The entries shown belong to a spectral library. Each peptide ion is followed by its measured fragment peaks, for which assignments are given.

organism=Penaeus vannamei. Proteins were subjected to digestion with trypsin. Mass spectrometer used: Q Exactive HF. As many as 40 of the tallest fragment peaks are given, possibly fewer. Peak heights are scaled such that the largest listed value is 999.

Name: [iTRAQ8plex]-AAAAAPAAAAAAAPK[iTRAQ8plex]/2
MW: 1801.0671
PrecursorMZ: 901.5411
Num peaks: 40
143.099 150
145.099 244
145.111 66
158.081 81
163.111 70
175.119 112
201.182 382
203.183 64
219.192 361
221.194 69
274.187 68
284.178 80
305.210 183 tag ion
311.169 117 AAAP internal
376.247 469 b1
382.207 119 PAAAA internal
447.283 334 b2
450.262 111
451.317 225 y1
453.245 125 PAAAAA internal
485.783 113
490.326 111 a3
518.321 428 b3
521.304 113
524.281 123
548.368 999 y2
589.359 560 b4
595.317 125
619.405 145 y3
632.402 77 a5
660.395 753 b5
690.442 126 y4
832.522 64 y6
884.438 93
899.524 63 b8
1041.585 68 b10
1142.679 143 y10
1183.660 105 b12
1254.705 116 b13
1497.855 99
Certainty: 99%

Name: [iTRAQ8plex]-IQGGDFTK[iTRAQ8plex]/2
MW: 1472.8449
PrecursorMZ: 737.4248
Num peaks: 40
110.072 130
139.086 188
141.093 169
143.101 328
143.110 185
145.100 501
145.110 141
147.110 148
149.116 176
161.110 87
163.111 202
170.117 131
201.181 926
203.183 206
205.190 132
219.191 720
221.194 206
223.200 121
250.151 124
305.208 485
374.230 86
390.299 159 a1
418.293 743 b1
451.313 595 y1
546.353 234 b2
552.360 138 y2
618.407 91
693.431 127
699.432 152 y3
704.423 462
719.410 999
775.421 222 b5
922.492 89 b6
928.503 159 y6
1039.540 148 y7-NH3
1056.559 143 y7
1169.643 502
1255.663 159
1313.739 92
1331.746 135
Certainty: 99%

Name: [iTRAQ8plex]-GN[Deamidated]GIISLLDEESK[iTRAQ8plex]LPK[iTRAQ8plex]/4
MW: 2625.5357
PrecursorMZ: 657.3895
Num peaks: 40
143.099 166
145.099 164
175.119 197
183.112 132
183.149 264
186.087 302
201.123 178
201.182 342
211.144 270
219.192 409
253.079 318
274.687 193 y2++
300.129 256
305.210 246 tag ion
415.237 217
424.242 124
439.253 210
451.314 558 y1
461.301 495
477.256 197 b2
515.349 172
532.374 202
534.280 230 b3
548.368 725 y2
564.398 170
640.281 148
646.342 219
647.364 444 b4
760.449 210 b5
777.452 182 y8++
816.453 278
829.469 247 b6-H2O
847.483 160 b6
888.442 356
903.483 999
960.564 163 b7
1001.523 129
1016.566 154
1116.551 185
1130.610 135
Certainty: 98%

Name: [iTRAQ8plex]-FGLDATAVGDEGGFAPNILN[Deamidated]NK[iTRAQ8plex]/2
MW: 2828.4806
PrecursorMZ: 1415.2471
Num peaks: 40
143.101 147
143.110 90
145.100 296
145.110 60
163.111 92
201.182 440
204.087 48
212.103 88 PN internal
219.192 365
305.210 159 tag ion
325.187 90 PNI internal
330.147 72
424.284 101 a1
451.317 314 y1
452.276 322 b1
509.300 184 b2
548.334 65 y2-NH3
564.357 58
565.359 999 y2
594.391 75 a3
622.385 152 b3
663.364 51 y3-NH3
680.386 621 y3
737.411 492 b4
793.471 160 y4
808.449 170 b5
865.478 47
891.486 78 b6-H2O
906.558 43 y5
909.497 158 b6
962.523 75 b7-H2O
980.533 236 b7
1079.603 227 b8
1117.649 234 y7
1136.626 44 b9
1188.692 55 y8
1251.651 125 b10
1380.683 50 b11
1641.803 66 b14
1712.849 92 b15
Certainty: 99%